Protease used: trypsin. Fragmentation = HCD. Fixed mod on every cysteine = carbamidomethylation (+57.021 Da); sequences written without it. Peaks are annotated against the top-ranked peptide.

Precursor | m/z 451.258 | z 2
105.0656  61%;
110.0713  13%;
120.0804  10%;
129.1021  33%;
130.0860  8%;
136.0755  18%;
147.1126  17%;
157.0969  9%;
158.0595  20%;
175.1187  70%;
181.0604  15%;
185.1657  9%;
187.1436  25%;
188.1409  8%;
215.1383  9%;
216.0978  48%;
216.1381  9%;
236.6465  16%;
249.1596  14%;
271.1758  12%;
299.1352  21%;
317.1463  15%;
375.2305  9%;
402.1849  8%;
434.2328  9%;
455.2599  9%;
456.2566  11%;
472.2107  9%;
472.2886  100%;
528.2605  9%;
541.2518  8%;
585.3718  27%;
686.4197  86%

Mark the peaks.
mz,ion
175.1187,y1 +R
375.2305,y3 +LS
472.2886,y4 +P
236.6465,y4++
585.3718,y5 +L
686.4197,y6 +T
216.0978,b2 +SQ
317.1463,b3 +T
455.2599,y4-NH3
299.1352,b3-H2O
187.1436,TL-CO internal
215.1383,TL internal

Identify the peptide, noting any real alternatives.
SQTLPLSR
Confidence: high, 99%

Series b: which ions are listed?
b2 and b3.

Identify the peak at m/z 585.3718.
The peak at m/z 585.3718 is assigned to y5, which represents the last 5 residues (LPLSR), charge 1+.